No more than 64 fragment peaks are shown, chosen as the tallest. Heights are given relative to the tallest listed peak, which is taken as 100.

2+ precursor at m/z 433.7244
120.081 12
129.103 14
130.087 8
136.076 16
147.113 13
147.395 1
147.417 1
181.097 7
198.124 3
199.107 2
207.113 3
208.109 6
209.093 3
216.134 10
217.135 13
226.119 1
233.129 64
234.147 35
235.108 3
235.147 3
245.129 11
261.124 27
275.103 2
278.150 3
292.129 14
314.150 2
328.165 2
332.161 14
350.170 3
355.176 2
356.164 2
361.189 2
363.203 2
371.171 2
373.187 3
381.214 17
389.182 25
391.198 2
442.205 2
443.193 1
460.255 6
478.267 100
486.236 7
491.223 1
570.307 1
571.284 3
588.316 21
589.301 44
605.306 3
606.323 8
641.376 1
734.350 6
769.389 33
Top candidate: PYQPFSK
Conf.: 0.99
Modified residues: none | Measured neutral mass: 865.434 Da | Termini: one end was not made by the enzyme
Marked peaks:
ion	m/z
imm. F	120.08
y1-H2O	129.10
y1-NH3	130.09
imm. Y	136.08
y1	147.11
int QP-CO	198.12
int FS-CO	207.11
y2-H2O	216.13
int PF-CO	217.14
int QP	226.12
a2	233.13
y2	234.15
int FS	235.11
int PF	245.13
b2	261.12
int YQ	292.13
int PFS-H2O	314.15
int PFS	332.16
a3	361.19
y3-H2O	363.20
b3-H2O	371.17
int QPF	373.19
y3	381.21
b3	389.18
y4-H2O	460.26
y4	478.27
b4	486.24
y5-H2O	588.32
y5-NH3	589.30
y5	606.32
y6	769.39

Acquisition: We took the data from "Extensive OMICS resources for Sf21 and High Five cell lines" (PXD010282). Species listed for the study: Spodoptera frugiperda and Trichoplusia ni. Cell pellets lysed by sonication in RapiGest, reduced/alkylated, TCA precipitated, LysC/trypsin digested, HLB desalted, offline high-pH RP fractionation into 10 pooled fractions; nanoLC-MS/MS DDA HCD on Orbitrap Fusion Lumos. The sample: strain: High Five; material: cells; extract: tryptic peptides, high pH reversed-phase prefractionated; method: MaxQuant Andromeda peak list, HCD FTMS. The digestion used trypsin. The peak lists were processed by MaxQuant, which moves fragments of known charge to their 1+ m/z.